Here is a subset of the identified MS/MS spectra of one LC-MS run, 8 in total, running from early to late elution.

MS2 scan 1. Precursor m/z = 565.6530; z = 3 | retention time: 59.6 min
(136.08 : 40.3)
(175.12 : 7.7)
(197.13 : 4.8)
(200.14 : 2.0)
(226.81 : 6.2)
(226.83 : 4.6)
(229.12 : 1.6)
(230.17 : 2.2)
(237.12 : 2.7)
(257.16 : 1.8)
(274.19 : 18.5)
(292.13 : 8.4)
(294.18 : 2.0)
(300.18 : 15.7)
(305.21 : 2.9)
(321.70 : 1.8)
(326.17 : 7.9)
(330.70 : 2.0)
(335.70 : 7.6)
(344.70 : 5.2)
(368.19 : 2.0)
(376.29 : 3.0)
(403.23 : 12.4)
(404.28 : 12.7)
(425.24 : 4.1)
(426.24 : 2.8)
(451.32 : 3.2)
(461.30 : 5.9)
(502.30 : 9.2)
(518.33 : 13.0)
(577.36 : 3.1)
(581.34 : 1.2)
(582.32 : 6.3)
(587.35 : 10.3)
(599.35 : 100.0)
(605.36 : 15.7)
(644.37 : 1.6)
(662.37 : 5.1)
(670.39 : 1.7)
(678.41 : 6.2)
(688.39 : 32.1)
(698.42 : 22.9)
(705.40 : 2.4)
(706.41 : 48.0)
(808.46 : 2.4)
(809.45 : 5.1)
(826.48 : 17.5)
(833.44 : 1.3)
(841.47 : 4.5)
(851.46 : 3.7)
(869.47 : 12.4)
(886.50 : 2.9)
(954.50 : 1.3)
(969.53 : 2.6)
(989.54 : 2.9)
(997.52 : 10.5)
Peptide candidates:
  [+304.2071]-VGGSTYQVPVEVR - 99%
Precursor mass error: +2.8 ppm
Order taken from the database: none
Assignments:
imm(Y): 136.08
y1: 175.12
VP internal: 197.13
VE internal: 229.12
y2-NH3: 257.16
y2: 274.19
YQ internal: 292.13
y5++: 300.18
intact tag: 305.21
PVE internal: 326.17
a1: 376.29
y3: 403.23
b1: 404.28
VPVE internal: 425.24
b2: 461.30
y4: 502.30
b3: 518.33
a4: 577.36
y5-H2O: 581.34
y5-NH3: 582.32
b4-H2O: 587.35
y5: 599.35
b4: 605.36
a5: 678.41
b5-H2O: 688.39
y6: 698.42
b5: 706.41
y7-H2O: 808.46
y7-NH3: 809.45
y7: 826.48
a6: 841.47
b6-H2O: 851.46
b6: 869.47
a7: 969.53
y8: 989.54
b7: 997.52

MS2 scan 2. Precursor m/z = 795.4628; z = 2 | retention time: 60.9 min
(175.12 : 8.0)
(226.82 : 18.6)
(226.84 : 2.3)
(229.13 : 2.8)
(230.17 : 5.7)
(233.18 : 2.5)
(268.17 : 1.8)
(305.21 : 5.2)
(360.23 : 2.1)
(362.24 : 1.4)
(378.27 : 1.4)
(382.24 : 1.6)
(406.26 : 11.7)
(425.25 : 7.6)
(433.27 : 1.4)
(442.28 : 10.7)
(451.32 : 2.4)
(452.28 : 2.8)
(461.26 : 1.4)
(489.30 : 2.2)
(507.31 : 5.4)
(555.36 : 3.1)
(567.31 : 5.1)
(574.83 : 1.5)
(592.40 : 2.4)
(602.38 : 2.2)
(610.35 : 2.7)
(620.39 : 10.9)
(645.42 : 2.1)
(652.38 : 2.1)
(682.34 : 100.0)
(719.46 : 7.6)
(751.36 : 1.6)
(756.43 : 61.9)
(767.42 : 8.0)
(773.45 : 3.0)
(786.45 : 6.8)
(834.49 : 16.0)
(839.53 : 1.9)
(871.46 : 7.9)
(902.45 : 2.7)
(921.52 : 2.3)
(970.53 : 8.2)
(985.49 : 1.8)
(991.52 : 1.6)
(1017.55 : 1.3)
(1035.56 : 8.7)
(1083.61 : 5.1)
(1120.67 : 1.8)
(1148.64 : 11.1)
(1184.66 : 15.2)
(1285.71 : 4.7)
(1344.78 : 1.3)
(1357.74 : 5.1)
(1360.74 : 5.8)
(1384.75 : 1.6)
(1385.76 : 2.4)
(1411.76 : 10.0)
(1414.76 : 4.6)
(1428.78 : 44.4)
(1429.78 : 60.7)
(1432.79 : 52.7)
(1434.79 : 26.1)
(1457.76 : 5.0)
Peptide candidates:
  [+304.2071]-TTIVDSNLPVAR - 99%
Precursor mass error: +0.1 ppm
Order taken from the database: P9-V10
Assignments:
y1: 175.12
y2-NH3: 229.13
PVA internal: 268.17
intact tag: 305.21
a1: 378.27
b1: 406.26
y4-NH3: 425.25
y4: 442.28
b2-H2O: 489.30
b2: 507.31
y5: 555.36
a3: 592.40
b3-H2O: 602.38
b3: 620.39
y6-NH3: 652.38
b4: 719.46
y7: 756.43
parent-H2O++: 786.45
b5: 834.49
y8: 871.46
b6: 921.52
y9: 970.53
b7-H2O: 1017.55
b7: 1035.56
y10: 1083.61
b8: 1148.64
y11: 1184.66
b10: 1344.78

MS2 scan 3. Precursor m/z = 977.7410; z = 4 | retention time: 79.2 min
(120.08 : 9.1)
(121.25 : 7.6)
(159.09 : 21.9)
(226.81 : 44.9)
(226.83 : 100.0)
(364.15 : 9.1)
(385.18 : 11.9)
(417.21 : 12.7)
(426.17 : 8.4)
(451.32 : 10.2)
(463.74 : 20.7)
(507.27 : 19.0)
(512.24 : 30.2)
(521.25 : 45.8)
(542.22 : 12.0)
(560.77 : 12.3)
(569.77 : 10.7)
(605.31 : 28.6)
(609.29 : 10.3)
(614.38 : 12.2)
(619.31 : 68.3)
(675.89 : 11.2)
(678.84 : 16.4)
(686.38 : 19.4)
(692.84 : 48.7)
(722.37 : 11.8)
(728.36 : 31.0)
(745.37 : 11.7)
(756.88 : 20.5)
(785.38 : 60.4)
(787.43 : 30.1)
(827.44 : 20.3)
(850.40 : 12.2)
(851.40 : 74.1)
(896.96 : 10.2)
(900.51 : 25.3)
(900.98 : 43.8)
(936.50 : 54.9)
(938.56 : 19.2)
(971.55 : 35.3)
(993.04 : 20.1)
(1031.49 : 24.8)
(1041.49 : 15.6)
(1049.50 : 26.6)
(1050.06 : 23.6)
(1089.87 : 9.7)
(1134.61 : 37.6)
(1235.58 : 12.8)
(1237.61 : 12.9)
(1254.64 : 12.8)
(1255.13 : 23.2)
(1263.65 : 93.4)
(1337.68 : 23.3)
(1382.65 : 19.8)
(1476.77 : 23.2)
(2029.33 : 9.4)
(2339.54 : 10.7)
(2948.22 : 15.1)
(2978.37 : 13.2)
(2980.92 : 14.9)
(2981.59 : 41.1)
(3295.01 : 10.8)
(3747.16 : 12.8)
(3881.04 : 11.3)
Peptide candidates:
  [+304.2071]-SN[+0.9840]NTEPTWFPDSQNLAFTSDQAGRPQVYK[+304.2071] - 95%
Precursor mass error: +1.0 ppm
Order taken from the database: S1-N2, N3-T4, P6-T7, P10-Q13, T18-D20, Q21-R24, P25-V27
Assignments:
imm(F): 120.08
imm(W): 159.09
PTW internal: 385.18
y1: 451.32
b2: 507.27
PDSQN internal: 542.22
y2: 614.38
y9++: 675.89
b4: 722.37
y12++: 827.44
b5: 851.40
y13++: 900.98
y14++: 936.50
y5: 938.56
y15++: 993.04
b7-H2O: 1031.49
b7: 1049.50
y16++: 1050.06
b8: 1235.58
y20-H2O++: 1254.64
y20-NH3++: 1255.13
y20++: 1263.65
b9: 1382.65

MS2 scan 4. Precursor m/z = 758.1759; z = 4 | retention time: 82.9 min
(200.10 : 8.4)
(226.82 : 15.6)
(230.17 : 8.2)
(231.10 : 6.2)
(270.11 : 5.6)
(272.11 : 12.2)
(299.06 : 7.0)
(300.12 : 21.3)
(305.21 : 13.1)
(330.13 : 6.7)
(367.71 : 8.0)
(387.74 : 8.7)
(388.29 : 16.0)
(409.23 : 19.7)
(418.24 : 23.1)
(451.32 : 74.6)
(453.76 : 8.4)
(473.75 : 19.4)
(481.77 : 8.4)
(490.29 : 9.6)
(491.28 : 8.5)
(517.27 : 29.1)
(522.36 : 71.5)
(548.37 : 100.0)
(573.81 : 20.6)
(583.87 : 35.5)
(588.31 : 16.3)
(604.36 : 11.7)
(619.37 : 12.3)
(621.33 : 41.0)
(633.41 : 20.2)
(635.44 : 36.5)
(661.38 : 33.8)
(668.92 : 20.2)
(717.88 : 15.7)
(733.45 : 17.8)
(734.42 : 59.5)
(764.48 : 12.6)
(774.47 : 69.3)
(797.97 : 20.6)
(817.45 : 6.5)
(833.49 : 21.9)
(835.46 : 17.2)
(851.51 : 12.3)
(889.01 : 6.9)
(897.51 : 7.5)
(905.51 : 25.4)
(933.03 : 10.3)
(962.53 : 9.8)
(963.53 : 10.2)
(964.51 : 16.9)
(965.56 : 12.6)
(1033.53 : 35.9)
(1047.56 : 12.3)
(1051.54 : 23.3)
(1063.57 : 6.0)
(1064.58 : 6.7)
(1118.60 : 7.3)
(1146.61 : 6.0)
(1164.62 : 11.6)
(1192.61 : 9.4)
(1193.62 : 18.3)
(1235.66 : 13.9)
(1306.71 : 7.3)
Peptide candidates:
  [+304.2071]-QGMITESLAQAEEAVAK[+304.2071]DPK[+304.2071] as its M+1 isotope - 99%
Protein: Uncharacterized protein (Bd0225, Q6MR73)
Order taken from the database: Q1-G2, A16-D18
Assignments:
AQ internal: 200.10
TE internal: 231.10
intact tag: 305.21
AEE internal: 330.13
y1: 451.32
b2: 490.29
y2: 548.37
y5++: 583.87
AK[+304.2071]D internal: 619.37
b3: 621.33
y6++: 633.41
y7++: 668.92
y8++: 733.45
b4: 734.42
y9++: 797.97
b5-H2O: 817.45
y10++: 833.49
b5: 835.46
y11-NH3++: 889.01
y11++: 897.51
y12++: 933.03
b6: 964.51
b7-H2O: 1033.53
b7: 1051.54
b8-H2O: 1146.61
b8: 1164.62
b9: 1235.66

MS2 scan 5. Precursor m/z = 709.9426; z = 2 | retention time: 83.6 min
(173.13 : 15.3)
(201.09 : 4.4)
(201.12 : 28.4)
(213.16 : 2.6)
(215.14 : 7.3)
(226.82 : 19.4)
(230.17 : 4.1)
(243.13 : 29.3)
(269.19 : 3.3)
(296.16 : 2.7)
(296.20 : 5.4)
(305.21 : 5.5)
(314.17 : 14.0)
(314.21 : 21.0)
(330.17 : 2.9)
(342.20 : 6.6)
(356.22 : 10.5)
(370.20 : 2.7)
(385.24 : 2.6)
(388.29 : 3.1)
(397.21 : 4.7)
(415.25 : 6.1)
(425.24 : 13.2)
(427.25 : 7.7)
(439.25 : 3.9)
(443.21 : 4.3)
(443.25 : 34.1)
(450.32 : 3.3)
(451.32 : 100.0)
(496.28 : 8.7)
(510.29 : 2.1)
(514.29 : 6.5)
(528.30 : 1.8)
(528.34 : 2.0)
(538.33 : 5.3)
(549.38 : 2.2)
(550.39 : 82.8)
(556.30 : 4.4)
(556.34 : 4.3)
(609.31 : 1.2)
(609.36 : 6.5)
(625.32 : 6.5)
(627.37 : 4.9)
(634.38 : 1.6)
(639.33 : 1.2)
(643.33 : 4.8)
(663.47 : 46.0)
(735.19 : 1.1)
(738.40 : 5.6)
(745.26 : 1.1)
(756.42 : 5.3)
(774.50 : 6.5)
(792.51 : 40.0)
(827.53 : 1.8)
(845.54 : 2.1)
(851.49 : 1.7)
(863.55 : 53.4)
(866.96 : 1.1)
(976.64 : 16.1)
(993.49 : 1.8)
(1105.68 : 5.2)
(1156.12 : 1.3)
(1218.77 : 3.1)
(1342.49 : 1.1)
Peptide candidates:
  TVLEIAELVK[+304.2071] - 99%
Precursor mass error: -0.7 ppm
Protein: Large ribosomal subunit protein bL12 (rplL, Q6MJ06)
Order taken from the database: T1-V2
Assignments:
a2: 173.13
AE internal: 201.09
b2: 201.12
VL internal: 213.16
LE-CO internal: 215.14
LE internal: 243.13
EIA-H2O internal: 296.16
b3-H2O: 296.20
intact tag: 305.21
EIA internal: 314.17
b3: 314.21
VLE internal: 342.20
LEI internal: 356.22
a4: 415.25
b4-H2O: 425.24
LEIA internal: 427.25
EIAE internal: 443.21
b4: 443.25
y1: 451.32
b5-H2O: 538.33
y2: 550.39
b5: 556.34
b6-H2O: 609.36
b6: 627.37
y3: 663.47
b7-H2O: 738.40
b7: 756.42
y4-H2O: 774.50
y4: 792.51
y5-H2O: 845.54
b8-H2O: 851.49
y5: 863.55
y6: 976.64
y7: 1105.68
y8: 1218.77

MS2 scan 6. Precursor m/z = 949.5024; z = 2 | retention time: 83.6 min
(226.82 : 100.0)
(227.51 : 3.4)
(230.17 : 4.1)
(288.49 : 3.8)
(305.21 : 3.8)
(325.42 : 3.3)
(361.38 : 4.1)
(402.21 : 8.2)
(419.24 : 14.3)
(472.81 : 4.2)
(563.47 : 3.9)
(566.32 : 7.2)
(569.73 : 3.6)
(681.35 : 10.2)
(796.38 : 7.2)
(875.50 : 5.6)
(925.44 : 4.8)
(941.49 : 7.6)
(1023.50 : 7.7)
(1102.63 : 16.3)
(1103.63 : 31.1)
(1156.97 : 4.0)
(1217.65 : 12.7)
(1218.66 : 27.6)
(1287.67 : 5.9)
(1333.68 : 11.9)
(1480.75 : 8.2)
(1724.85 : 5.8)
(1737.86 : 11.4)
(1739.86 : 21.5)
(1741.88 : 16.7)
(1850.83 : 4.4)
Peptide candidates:
  [+304.2071]-NFN[+0.9840]DGAVLTIEPFR - 90%
Precursor mass error: -0.2 ppm
Protein: Succinate dehydrogenase subunit B (sdhB, Q6MRP9)
Order taken from the database: N1-F2, G5-V7, L8-E11, P12-R14
Assignments:
intact tag: 305.21
y3-NH3: 402.21
y3: 419.24
b2: 566.32
b3: 681.35
b4: 796.38
y7: 875.50
b7: 1023.50
y10: 1102.63
y11: 1217.65
b10-NH3: 1333.68

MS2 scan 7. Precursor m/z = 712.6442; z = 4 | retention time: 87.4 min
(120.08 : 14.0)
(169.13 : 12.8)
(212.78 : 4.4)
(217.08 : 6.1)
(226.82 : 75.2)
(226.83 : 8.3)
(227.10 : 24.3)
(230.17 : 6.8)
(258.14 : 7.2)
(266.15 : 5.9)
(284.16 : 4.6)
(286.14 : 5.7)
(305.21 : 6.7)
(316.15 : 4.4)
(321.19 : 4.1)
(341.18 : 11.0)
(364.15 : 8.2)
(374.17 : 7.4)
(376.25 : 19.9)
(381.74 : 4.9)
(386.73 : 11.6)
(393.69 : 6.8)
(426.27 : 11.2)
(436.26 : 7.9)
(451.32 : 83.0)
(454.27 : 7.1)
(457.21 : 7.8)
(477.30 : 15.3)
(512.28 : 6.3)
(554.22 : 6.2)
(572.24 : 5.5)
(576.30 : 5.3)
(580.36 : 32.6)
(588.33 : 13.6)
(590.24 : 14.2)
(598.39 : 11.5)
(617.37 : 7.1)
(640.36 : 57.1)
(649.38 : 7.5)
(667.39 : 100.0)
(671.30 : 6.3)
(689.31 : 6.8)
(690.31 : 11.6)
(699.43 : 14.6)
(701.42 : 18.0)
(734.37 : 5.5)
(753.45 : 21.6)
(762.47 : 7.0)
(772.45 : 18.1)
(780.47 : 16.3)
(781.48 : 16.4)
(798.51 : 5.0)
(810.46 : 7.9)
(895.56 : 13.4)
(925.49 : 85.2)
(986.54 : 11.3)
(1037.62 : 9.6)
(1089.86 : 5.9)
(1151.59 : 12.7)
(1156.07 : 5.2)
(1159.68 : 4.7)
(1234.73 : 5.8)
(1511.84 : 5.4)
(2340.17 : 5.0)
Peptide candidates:
  [+304.2071]-ATYLGDPEFTDVPVSGLLSEK[+304.2071] as its M+1 isotope - 90%
Protein: Glutathione hydrolase proenzyme (ggt, Q6MHR2)
Order taken from the database: P7-E8, F9-V12, P13-V14, S15-L17
Assignments:
imm(F): 120.08
TD internal: 217.08
PE internal: 227.10
SGL internal: 258.14
PVS-H2O internal: 266.15
PVS internal: 284.16
LGD internal: 286.14
intact tag: 305.21
TDV internal: 316.15
PVSG internal: 341.18
FTD internal: 364.15
PEF internal: 374.17
b1: 376.25
y4-H2O++: 381.74
y1: 451.32
PVSGL internal: 454.27
b2: 477.30
y2: 580.36
PEFTD internal: 590.24
y9++: 617.37
b3: 640.36
y3-H2O: 649.38
y3: 667.39
PEFTDV internal: 689.31
PEFTDV internal isotope: 690.31
b4: 753.45
y4-H2O: 762.47
y4: 780.47
y4 isotope: 781.48
b5: 810.46
b6: 925.49
y7: 1037.62
b8: 1151.59

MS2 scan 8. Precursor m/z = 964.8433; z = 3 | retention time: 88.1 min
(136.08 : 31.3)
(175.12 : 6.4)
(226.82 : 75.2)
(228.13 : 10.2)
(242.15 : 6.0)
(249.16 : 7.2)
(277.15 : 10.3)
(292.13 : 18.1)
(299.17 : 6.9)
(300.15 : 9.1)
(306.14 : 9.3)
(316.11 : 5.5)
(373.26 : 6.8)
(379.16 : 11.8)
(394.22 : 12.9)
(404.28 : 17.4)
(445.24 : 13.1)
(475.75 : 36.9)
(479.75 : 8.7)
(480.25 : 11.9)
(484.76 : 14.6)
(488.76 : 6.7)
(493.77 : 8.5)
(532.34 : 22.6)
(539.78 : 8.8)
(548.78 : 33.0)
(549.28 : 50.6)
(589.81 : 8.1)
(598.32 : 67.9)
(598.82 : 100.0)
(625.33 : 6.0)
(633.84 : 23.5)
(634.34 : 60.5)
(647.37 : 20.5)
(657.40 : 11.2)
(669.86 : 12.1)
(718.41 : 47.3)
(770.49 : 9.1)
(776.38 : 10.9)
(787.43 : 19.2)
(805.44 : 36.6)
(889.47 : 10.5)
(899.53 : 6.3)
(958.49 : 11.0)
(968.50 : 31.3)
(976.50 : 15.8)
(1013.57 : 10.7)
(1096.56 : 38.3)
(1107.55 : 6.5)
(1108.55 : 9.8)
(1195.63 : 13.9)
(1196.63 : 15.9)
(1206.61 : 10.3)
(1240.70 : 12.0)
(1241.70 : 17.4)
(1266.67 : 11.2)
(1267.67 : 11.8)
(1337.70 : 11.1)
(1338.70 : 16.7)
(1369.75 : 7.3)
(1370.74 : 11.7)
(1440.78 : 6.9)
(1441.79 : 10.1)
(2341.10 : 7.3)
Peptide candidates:
  [+304.2071]-NANDGISMIQTAEGGLNEVGNIIVR as its M+3 isotope - 85%
Protein: Flagellin (hag, Q6MI33)
Order taken from the database: N1-G5, I9-T11, G14-L16, V19-V24
Assignments:
y1: 175.12
y7: 770.49
b5: 776.38
b6: 889.47
y8: 899.53
b7-H2O: 958.49
b7: 976.50
y9: 1013.57
b8: 1107.55
b8 isotope: 1108.55
y12: 1240.70
y12 isotope: 1241.70
y13: 1369.75
y13 isotope: 1370.74
y14: 1440.78
y14 isotope: 1441.79

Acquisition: Enzymatic digestion was performed using trypsin. Data acquired on Orbitrap Fusion Lumos.